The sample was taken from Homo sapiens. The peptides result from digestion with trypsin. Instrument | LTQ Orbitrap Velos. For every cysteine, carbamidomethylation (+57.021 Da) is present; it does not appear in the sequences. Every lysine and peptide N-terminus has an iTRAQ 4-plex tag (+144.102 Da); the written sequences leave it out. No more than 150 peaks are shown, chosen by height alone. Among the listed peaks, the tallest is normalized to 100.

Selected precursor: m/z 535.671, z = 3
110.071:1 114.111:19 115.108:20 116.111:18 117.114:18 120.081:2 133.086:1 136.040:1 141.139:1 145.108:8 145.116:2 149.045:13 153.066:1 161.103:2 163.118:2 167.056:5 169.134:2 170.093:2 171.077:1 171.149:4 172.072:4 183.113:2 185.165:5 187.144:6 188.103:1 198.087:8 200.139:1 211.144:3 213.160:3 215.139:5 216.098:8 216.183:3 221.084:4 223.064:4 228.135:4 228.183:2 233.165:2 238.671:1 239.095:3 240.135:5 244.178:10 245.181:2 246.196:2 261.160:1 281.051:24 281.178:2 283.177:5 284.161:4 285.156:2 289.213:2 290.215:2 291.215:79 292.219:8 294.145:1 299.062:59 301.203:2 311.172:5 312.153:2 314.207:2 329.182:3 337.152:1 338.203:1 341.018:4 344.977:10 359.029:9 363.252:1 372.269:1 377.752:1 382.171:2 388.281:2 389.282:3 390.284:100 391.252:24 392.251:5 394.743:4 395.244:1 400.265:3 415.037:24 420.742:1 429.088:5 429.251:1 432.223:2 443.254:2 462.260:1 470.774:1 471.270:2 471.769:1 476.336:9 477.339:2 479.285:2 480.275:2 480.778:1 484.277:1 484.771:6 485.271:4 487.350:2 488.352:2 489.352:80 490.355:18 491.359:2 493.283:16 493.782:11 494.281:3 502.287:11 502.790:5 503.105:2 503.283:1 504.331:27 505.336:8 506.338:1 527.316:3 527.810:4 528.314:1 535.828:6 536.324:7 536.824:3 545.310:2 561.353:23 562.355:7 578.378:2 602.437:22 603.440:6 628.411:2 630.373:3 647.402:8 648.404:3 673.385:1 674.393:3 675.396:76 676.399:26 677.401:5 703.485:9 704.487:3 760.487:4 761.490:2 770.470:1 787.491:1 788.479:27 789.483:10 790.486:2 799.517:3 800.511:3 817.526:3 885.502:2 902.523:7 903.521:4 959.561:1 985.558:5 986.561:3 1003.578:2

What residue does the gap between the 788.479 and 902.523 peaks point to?
The gap amounts to 114.044; the matching residue is asparagine (N) at residue mass 114.043.

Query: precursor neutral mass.
(m/z − 1.00728) × 3 = 1603.991 Da.

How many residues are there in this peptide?
Residue count: 12.

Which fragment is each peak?
291.215 -> y1, 390.284 -> y2, 489.352 -> y3, 602.437 -> y4, 703.485 -> y5, 817.526 -> y6, 244.178 -> b1, 504.331 -> b3, 561.353 -> b4, 675.396 -> b5, 788.479 -> b6, 902.523 -> b7, 1003.578 -> b8, 799.517 -> y6-H2O, 400.265 -> y6-H2O++, 770.470 -> b6-H2O, 885.502 -> b7-NH3, 985.558 -> b8-H2O, 216.183 -> a1, 363.252 -> a2, 476.336 -> a3, 647.402 -> a5, 760.487 -> a6, 172.072 -> int(GN), 185.165 -> int(LV-CO), 187.144 -> int(TL-CO), 188.103 -> int(NT-CO), 198.087 -> int(NT-H2O), 200.139 -> int(NL-CO), 213.160 -> int(LV), 215.139 -> int(TL), 216.098 -> int(NT), 228.135 -> int(NL), 233.165 -> int(FI-CO), 261.160 -> int(FI), 285.156 -> int(IGN), 311.172 -> int(LNT-H2O), 314.207 -> int(TLV), 329.182 -> int(LNT), 432.223 -> int(FIGN), 120.081 -> F immonium, 114.111 -> reporter ion, 115.108 -> reporter ion, 116.111 -> reporter ion, 117.114 -> reporter ion, 245.181 -> b1 13C, 292.219 -> y1 13C, 477.339 -> a3 13C, 490.355 -> y3 13C, 491.359 -> y3 13C2, 505.336 -> b3 13C, 506.338 -> b3 13C2, 562.355 -> b4 13C, 603.440 -> y4 13C, 648.404 -> a5 13C, 676.399 -> b5 13C, 677.401 -> b5 13C2, 704.487 -> y5 13C, 761.490 -> a6 13C, 789.483 -> b6 13C, 790.486 -> b6 13C2, 903.521 -> b7 13C, 986.561 -> b8-H2O 13C

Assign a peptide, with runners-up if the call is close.
VFIGNLNTLVVK, confident, 99%

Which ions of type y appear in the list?
y1, y2, y3, y4, y5 and y6.

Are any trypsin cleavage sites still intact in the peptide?
Zero.

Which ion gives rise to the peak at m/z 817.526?
m/z 817.526 is identified as y6, representing the last 6 residues (NTLVVK), charge 1+.